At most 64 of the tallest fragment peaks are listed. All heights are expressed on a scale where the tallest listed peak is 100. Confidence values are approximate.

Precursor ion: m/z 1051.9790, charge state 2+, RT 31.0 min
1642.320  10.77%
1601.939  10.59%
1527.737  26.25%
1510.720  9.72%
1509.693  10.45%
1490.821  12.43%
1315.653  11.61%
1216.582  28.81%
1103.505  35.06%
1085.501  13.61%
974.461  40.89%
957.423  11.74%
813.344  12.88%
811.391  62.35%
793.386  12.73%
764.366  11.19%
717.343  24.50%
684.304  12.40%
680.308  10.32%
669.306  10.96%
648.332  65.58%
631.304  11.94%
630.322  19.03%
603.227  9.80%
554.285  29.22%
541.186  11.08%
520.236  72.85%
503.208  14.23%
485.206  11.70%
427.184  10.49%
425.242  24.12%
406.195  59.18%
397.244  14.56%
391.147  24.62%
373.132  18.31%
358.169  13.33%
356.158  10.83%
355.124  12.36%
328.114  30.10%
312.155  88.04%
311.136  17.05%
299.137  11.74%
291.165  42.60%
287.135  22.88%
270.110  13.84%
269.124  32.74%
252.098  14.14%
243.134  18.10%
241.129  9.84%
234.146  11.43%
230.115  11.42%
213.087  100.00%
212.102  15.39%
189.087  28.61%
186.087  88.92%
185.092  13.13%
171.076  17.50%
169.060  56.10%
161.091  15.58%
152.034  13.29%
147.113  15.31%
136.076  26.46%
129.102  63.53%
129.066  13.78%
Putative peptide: GQTSSDPDVLEYYKNDGSK
Conf.: confident, 99%
Mods: none | Molecular formula: C89H135N23O36 | Calculated mass: 2101.9440 Da | Mass error: -0.3 ppm | Share of listed intensity explained: 85% | Backbone bonds with an ion: 14 of 18 | Observed mass: 2101.943 Da | Order not shown by the fragments: G1-Q2, S4-D6, P7-D8
Peaks accounted for:
1642.320  10.77% [unknown]
1601.939  10.59% [unknown]
1527.737  26.25% [y13]
1510.720  9.72% [y13-NH3]
1509.693  10.45% [unknown]
1490.821  12.43% [unknown]
1315.653  11.61% [y11]
1216.582  28.81% [y10]
1103.505  35.06% [y9]
1085.501  13.61% [y9-H2O]
974.461  40.89% [y8]
957.423  11.74% [y8-NH3]
813.344  12.88% [unknown]
811.391  62.35% [y7]
793.386  12.73% [y7-H2O]
764.366  11.19% [y13^2]
717.343  24.50% [int(PDVLEY)]
684.304  12.40% [unknown]
680.308  10.32% [unknown]
669.306  10.96% [unknown]
648.332  65.58% [y6]
631.304  11.94% [y6-NH3]
630.322  19.03% [y6-H2O]
603.227  9.80% [unknown]
554.285  29.22% [int(PDVLE)]
541.186  11.08% [unknown]
520.236  72.85% [y5]
503.208  14.23% [y5-NH3]
485.206  11.70% [unknown]
427.184  10.49% [int(DPDV)]
425.242  24.12% [int(PDVL)]
406.195  59.18% [y4]
397.244  14.56% [unknown]
391.147  24.62% [int(TSSD)]
373.132  18.31% [unknown]
358.169  13.33% [int(KND)]
356.158  10.83% [b4-H2O]
355.124  12.36% [unknown]
328.114  30.10% [int(DPD)]
312.155  88.04% [int(PDV)]
311.136  17.05% [unknown]
299.137  11.74% [unknown]
291.165  42.60% [y3]
287.135  22.88% [b3]
270.110  13.84% [b3-NH3]
269.124  32.74% [b3-H2O]
252.098  14.14% [unknown]
243.134  18.10% [int(LE)]
241.129  9.84% [unknown]
234.146  11.43% [y2]
230.115  11.42% [int(QT)]
213.087  100.00% [int(DP)]
212.102  15.39% [int(QT-H2O)]
189.087  28.61% [int(TS)]
186.087  88.92% [b2]
185.092  13.13% [int(DP-CO)]
171.076  17.50% [int(TS-H2O)]
169.060  56.10% [b2-NH3]
161.091  15.58% [int(TS-CO)]
152.034  13.29% [unknown]
147.113  15.31% [y1]
136.076  26.46% [imm(Y)]
129.102  63.53% [y1-H2O]
129.066  13.78% [unknown]

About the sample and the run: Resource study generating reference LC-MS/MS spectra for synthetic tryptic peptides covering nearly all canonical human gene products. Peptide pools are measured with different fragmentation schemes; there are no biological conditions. Recorded for this sample: run type: standard. Precursor fragmentation: HCD. Sample: chemically synthesised peptides.